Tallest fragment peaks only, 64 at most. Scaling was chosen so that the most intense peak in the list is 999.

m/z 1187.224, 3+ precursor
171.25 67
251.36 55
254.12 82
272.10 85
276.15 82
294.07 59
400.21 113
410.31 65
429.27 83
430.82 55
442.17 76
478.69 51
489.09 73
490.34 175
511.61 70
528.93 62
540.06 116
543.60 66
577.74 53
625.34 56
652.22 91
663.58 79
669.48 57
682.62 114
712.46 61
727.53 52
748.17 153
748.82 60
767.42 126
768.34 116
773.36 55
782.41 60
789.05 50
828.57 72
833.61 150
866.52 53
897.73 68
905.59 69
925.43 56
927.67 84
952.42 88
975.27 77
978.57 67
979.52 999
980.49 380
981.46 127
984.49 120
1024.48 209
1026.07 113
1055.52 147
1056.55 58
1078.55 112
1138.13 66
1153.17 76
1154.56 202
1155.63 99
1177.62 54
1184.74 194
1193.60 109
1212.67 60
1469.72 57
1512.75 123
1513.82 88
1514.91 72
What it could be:
#1 SYDYDGRVVVGSTLPSSGVTYYDVPN(deam)DYNVTR - 0.85
#2 other - 0.15
PTMs: deamidation on N26 | Theoretical neutral mass: 3558.6427 Da | Cleavages seen: 10 of 31 | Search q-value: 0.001 | Source protein: DUF1236 domain-containing protein (BK022_06895, A0A1S1P7H2) | Residues: 81-112 | Species: Methylorubrum extorquens | Order taken from the database: S1-R7, G11-L14, P15-Y22, P25-N26, D27-V30, T31-R32
Peak assignments: 276.15 [y2], 767.42 [y6], 979.52 [y8], 490.34 [y8^2+], 1078.55 [y9], 540.06 [y9^2+], 1193.60 [y10], 1024.48 [y18^2+], 429.27 [b7^2+], 478.69 [b8^2+], 1055.52 [b9], 1154.56 [b10], 577.74 [b10^2+], 1512.75 [b14], 980.49 [y8 M+1], 1056.55 [b9 M+1], 1155.63 [b10 M+1], 1513.82 [b14 M+1]

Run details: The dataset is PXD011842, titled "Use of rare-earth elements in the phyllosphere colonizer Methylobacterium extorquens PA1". This one is from Methylorubrum extorquens PA1. The sample: strain: PA1; material: bacterial cells; setting: in planta (Arabidopsis thaliana phyllosphere). Proteolysis was carried out with trypsin. Mass spectrometer: Orbitrap Fusion. Fragmentation method: HCD. Fragment tolerance: 0.5 m/z.